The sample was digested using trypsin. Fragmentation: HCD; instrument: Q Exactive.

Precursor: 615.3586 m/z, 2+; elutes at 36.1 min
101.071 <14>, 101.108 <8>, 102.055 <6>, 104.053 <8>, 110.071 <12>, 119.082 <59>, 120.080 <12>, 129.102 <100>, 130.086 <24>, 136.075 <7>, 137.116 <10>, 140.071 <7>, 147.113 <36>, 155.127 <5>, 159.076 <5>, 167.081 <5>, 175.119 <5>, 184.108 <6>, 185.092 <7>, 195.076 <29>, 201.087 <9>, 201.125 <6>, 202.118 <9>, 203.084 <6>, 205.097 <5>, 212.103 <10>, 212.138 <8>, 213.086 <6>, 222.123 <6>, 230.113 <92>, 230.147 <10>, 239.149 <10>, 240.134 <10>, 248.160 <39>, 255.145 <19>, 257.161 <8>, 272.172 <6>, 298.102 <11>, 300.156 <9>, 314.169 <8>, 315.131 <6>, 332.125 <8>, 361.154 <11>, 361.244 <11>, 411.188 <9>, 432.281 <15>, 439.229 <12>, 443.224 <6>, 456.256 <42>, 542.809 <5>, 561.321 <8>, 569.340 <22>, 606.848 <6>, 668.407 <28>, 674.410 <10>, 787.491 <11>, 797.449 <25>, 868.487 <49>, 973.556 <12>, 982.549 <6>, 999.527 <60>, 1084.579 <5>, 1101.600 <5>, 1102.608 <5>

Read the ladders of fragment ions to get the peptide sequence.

Precursor m/z 615.3586 at 2+ works out to 1228.703 Da neutral mass.

y series (read from the C-terminus; start 19.018, water plus a proton):
y1 147.113: +128.095 = K
y2 248.160: +101.047 = T
y3 361.244: +113.084 = L/I
y4 432.281: +71.037 = A
y5 561.321: +129.040 = E
y6 674.410: +113.089 = L/I
y7 787.491: +113.081 = L/I
y8 973.556: +186.065 = E(+57.02)
Final y -> MH+: 256.15 = a gap (could be K + Q, in either order)

We read the b series from the N-terminus, starting from a proton (1.007):
b2 257.161: +256.154 = a gap (could be K + Q, in either order)
b3 443.224: +186.063 = E(+57.02)
b ion 982.549: +539.325 = a gap of unknown composition
Between the last b ion and the whole peptide (MH+ - H2O): 229.15 = a gap (could be K + T, in either order)

These singly charged ions give only part of the sequence: [256.154]E[+57.0215]LLEALTK. I and L are not distinguished.

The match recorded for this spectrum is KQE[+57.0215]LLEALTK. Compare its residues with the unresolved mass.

KQ weighs 256.154, for the gap of 256.154.
The peptide's calculated mass is 1228.703 Da.

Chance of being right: 90%
Marked peaks:
101.071  imm Q
101.108  a1
102.055  imm E
129.102  y1-H2O
130.086  y1-NH3
147.113  y1
230.147  y2-H2O
239.149  b2-H2O
240.134  b2-NH3
248.160  y2
257.161  b2
314.169  int LEA
361.244  y3
432.281  y4
443.224  b3
561.321  y5
606.848  parent-NH3++
674.410  y6
787.491  y7
973.556  y8
982.549  b8
1084.579  y9-NH3